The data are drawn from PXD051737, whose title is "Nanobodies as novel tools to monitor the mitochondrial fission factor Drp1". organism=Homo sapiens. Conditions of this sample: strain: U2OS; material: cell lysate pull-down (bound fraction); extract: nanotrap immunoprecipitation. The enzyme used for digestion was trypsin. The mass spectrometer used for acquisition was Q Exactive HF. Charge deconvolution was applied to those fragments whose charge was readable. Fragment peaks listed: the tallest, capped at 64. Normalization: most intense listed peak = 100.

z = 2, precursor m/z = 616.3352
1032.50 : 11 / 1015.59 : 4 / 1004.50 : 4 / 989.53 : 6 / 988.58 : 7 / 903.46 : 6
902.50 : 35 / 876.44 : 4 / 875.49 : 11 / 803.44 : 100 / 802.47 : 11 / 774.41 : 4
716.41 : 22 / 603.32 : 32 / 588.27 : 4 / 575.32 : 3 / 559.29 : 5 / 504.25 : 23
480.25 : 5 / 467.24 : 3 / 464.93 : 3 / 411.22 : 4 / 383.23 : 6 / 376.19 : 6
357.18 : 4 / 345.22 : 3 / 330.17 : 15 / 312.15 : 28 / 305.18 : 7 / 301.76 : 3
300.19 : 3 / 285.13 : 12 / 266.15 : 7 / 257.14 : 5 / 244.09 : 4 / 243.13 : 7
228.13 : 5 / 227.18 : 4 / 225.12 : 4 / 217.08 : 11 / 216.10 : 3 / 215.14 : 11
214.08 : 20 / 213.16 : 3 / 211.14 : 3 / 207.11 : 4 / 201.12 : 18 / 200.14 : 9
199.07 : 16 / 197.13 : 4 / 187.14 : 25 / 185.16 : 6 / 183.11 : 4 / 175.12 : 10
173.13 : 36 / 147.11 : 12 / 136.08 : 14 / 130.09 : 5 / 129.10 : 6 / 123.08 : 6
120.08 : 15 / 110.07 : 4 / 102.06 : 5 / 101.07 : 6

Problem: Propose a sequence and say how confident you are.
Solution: ESLVSLVQNSR
ID confidence: almost certain

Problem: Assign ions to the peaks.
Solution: 175.12 y1, 376.19 y3, 504.25 y4, 603.32 y5, 716.41 y6, 803.44 y7, 902.50 y8, 1015.59 y9, 217.08 b2, 330.17 b3, 199.07 b2-H2O, 312.15 b3-H2O, 411.22 b4-H2O, 102.06 a1, 173.13 int. SL-CO, 183.11 int. SL-H2O, 185.16 int. LV-CO, 200.14 int. VQ-CO, 201.12 int. SL, 213.16 int. LV, 228.13 int. VQ, 300.19 int. SLV, 101.07 immonium Q

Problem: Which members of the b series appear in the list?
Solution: b2 and b3.

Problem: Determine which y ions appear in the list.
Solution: y1, y3, y4, y5, y6, y7, y8 and y9.